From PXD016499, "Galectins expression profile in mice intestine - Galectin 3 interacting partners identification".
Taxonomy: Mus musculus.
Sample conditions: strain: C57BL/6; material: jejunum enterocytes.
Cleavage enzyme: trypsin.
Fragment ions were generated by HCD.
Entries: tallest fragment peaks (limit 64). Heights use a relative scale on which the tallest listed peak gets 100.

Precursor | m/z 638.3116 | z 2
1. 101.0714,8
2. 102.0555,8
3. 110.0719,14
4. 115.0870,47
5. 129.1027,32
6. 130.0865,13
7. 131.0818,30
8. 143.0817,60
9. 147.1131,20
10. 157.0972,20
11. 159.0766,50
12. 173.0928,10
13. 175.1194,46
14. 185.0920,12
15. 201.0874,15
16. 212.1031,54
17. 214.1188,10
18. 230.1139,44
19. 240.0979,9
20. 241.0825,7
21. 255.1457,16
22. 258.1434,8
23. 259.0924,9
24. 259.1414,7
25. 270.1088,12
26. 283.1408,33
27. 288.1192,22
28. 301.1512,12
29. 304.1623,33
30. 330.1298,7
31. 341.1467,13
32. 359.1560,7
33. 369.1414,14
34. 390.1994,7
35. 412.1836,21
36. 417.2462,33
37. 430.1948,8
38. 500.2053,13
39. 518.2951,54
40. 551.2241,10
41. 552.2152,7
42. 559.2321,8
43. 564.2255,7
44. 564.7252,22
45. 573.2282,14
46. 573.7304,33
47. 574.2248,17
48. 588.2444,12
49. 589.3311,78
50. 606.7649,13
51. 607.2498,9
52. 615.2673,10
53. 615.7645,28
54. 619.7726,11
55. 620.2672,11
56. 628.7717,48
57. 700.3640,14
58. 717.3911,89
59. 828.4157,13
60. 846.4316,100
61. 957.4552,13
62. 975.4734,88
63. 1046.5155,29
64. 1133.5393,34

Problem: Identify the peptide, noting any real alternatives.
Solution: AASAEEQATIER, near certain, 99%

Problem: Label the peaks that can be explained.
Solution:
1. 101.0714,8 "imm(Q)"
2. 102.0555,8 "imm(E)"
3. 110.0719,14 "?"
4. 115.0870,47 "a2"
5. 129.1027,32 "?"
6. 130.0865,13 "?"
7. 131.0818,30 "int(AS-CO)"
8. 143.0817,60 "b2"
9. 147.1131,20 "?"
10. 157.0972,20 "?"
11. 159.0766,50 "int(AS)"
12. 173.0928,10 "int(AT)"
13. 175.1194,46 "y1"
14. 185.0920,12 "?"
15. 201.0874,15 "int(AE)"
16. 212.1031,54 "b3-H2O"
17. 214.1188,10 "?"
18. 230.1139,44 "b3"
19. 240.0979,9 "?"
20. 241.0825,7 "int(EE-H2O)"
21. 255.1457,16 "?"
22. 258.1434,8 "?"
23. 259.0924,9 "int(EE)"
24. 259.1414,7 "?"
25. 270.1088,12 "int(SAE-H2O)"
26. 283.1408,33 "b4-H2O"
27. 288.1192,22 "int(SAE)"
28. 301.1512,12 "b4"
29. 304.1623,33 "y2"
30. 330.1298,7 "int(AEE)"
31. 341.1467,13 "?"
32. 359.1560,7 "int(ASAE)"
33. 369.1414,14 "?"
34. 390.1994,7 "?"
35. 412.1836,21 "b5-H2O"
36. 417.2462,33 "y3"
37. 430.1948,8 "b5"
38. 500.2053,13 "?"
39. 518.2951,54 "y4"
40. 551.2241,10 "?"
41. 552.2152,7 "?"
42. 559.2321,8 "b6"
43. 564.2255,7 "?"
44. 564.7252,22 "?"
45. 573.2282,14 "?"
46. 573.7304,33 "?"
47. 574.2248,17 "?"
48. 588.2444,12 "?"
49. 589.3311,78 "y5"
50. 606.7649,13 "?"
51. 607.2498,9 "?"
52. 615.2673,10 "?"
53. 615.7645,28 "?"
54. 619.7726,11 "?"
55. 620.2672,11 "?"
56. 628.7717,48 "?"
57. 700.3640,14 "y6-NH3"
58. 717.3911,89 "y6"
59. 828.4157,13 "y7-H2O"
60. 846.4316,100 "y7"
61. 957.4552,13 "?"
62. 975.4734,88 "y8"
63. 1046.5155,29 "y9"
64. 1133.5393,34 "y10"